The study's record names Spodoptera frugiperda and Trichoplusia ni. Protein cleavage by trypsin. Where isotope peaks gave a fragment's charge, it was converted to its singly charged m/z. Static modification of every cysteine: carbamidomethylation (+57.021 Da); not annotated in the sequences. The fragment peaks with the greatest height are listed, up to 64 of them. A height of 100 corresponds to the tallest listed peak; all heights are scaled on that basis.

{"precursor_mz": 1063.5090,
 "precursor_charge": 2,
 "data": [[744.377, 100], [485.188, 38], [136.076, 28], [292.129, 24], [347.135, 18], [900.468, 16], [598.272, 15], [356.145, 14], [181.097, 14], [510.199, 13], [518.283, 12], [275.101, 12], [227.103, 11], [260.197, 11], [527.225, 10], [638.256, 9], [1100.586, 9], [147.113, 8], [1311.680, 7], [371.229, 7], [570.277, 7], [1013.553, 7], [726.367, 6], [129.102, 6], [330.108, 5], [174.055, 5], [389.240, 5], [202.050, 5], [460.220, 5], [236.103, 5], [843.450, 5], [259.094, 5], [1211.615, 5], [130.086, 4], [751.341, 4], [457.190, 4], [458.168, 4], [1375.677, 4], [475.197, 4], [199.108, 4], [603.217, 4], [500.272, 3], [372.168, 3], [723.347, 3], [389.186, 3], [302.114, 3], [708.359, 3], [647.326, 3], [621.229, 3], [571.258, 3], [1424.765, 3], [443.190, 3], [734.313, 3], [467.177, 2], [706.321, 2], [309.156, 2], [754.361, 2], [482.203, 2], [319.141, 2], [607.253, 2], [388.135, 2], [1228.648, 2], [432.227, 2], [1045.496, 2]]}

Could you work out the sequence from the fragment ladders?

The precursor ion at m/z 1063.5090 carries charge 2+, so its neutral mass is 2125.003 Da.

In the y series, reading runs from the C-terminus and begins at water plus a proton (19.018):
y1 147.113: +128.095 = K
y2 260.197: +113.084 = L/I
y3 389.240: +129.043 = E
y4 518.283: +129.043 = E
y5 647.326: +129.043 = E
y6 744.377: +97.051 = P
y7 843.450: +99.073 = V
y8 900.468: +57.018 = G
y9 1013.553: +113.085 = L/I
y10 1100.586: +87.033 = S
y11 1228.648: +128.062 = Q
y12 1375.677: +147.029 = M(+15.99)
MH+ minus the last y ion: 750.33 = a stretch that the mass alone does not identify

b series from the N-terminal end, starting value H+ (1.007):
b2 292.129: +291.122 = possibly Q + Y (order not shown)
b? 510.199: +218.070 = possibly A + M(+15.99), or M + S (order not shown)
b? 638.256: +128.057 = Q
b? 751.341: +113.085 = L/I

Sequence with mass gaps: {291.122}{218.070}QLM(ox)QSLGVPEEELK. Any L could be I.

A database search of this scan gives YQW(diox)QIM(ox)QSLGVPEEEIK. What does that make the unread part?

YQ weighs 291.122, for the gap of 291.122.
W(diox) weighs 218.069, for the gap of 218.070.
Its calculated mass is 2125.004 Da, and the precursor gives 2125.003.

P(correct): 0.90
Fragment annotation: 744.377 y6; 485.188 int. PEEE; 136.076 imm. Y; 292.129 b2; 347.135 int. QW(diox); 900.468 y8; 598.272 int. PEEEI; 356.145 int. PEE; 510.199 b3; 518.283 y4; 275.101 b2-NH3; 227.103 int. PE; 260.197 y2; 638.256 b4; 1100.586 y10; 147.113 y1; 1311.680 y12-CH4SO; 371.229 y3-H2O; 1013.553 y9; 726.367 y6-H2O; 129.102 y1-H2O; 389.240 y3; 460.220 int. W(diox)QI; 843.450 y7; 259.094 int. EE; 1211.615 y11-NH3; 130.086 y1-NH3; 751.341 b5; 1375.677 y12; 475.197 int. QW(diox)Q; 199.108 int. PE-CO; 500.272 y4-H2O; 723.347 a5; 389.186 int. QIM(ox); 647.326 y5; 621.229 b4-NH3; 1424.765 y13-CH4SO; 734.313 b5-NH3; 482.203 a3; 319.141 int. QW(diox)-CO; 607.253 int. W(diox)QIM(ox); 388.135 int. EEE; 1228.648 y11